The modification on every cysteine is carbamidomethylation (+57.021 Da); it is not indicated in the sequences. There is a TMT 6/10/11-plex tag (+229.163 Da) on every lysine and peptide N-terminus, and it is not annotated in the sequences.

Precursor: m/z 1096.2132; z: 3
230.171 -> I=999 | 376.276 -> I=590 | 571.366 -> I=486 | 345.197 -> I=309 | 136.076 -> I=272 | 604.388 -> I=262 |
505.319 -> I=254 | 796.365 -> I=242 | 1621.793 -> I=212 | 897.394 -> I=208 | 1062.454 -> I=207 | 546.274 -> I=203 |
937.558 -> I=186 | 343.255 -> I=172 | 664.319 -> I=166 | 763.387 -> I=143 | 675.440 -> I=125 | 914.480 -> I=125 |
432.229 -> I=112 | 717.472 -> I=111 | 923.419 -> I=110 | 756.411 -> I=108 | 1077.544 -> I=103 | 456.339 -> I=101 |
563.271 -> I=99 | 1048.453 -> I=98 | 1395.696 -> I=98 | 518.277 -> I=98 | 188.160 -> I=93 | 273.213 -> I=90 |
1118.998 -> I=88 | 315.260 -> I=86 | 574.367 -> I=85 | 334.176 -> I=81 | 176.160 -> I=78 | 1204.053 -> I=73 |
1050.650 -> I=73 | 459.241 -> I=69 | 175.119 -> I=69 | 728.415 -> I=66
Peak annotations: immonium Y 136.076; cleaved tag 230.171; IGY internal 334.176; b1 345.197; y1 376.276; b2 432.229; y2 505.319; b3 563.271; y3 604.388; b4 664.319; y4 717.472; b5 763.387; b11²⁺ 796.365; b13²⁺ 897.394; b6 923.419; y6 937.558; y7 1050.650; b17²⁺ 1062.454; b18²⁺ 1118.998; b20²⁺ 1204.053
Match: DSMTVCWNRPDSDGGSEIIGYIVEK (secure, 99%)
Chemical formula: C136[13C]8H226N34[15N]2O47S2
Calculated monoisotopic mass: 3285.6052 Da
Mass error: +3.8 ppm
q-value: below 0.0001
Protein match: Titin (Ttn, A2ASS6)
Species: Mus musculus
Measured neutral mass: 3285.618 Da

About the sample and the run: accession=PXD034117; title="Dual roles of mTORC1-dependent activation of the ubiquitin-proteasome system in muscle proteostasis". Origin (species): Mus musculus. Experimental condition: material: skeletal muscle. Protease used: trypsin. The experiment used Q Exactive HF as its mass spectrometer.